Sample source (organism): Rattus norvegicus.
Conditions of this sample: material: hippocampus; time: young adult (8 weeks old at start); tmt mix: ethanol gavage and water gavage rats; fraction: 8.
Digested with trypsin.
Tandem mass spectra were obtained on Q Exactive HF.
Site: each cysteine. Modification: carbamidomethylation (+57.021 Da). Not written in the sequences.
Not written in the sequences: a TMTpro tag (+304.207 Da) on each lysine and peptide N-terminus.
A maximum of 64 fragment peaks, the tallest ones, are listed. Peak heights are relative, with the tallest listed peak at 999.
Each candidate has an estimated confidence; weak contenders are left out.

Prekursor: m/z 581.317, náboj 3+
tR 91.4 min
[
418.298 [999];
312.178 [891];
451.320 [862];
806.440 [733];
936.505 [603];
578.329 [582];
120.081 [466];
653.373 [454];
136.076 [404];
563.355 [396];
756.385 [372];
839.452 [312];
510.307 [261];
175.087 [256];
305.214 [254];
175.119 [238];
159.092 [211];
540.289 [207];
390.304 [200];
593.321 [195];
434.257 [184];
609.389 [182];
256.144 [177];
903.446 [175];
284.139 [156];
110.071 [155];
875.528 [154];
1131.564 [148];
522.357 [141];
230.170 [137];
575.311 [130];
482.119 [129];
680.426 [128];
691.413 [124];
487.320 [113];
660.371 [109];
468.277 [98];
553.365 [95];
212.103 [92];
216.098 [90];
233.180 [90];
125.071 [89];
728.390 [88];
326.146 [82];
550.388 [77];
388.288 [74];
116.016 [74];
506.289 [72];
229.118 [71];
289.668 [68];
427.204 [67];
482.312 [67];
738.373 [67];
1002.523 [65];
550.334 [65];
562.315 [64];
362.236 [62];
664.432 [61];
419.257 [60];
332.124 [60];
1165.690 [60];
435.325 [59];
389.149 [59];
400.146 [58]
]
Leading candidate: ICIDPWLLDHR [99%]
Modifications: only the fixed ones
Monoisotopic mass: 1740.9306 Da
Backbone bonds with an ion: 10 of 10
Peaks accounted for: y1 +R 175.119; y2 +H 312.178; y3 +D 427.204; y4 +L 540.289; y5 +L 653.373; y6 +W 839.452; y7 +P 936.505; b1 +I 418.298; b2 +C 578.329; b3 +I 691.413; b4 +D 806.440; a1 390.304; a2 550.334; precursor-H2O+++ 575.311; internal-ID 229.118; internal-PW-CO 256.144; internal-PW 284.139; internal-CID 389.149; internal-PWLL 510.307; imm. H 110.071; imm. W 159.092; tag ion 305.214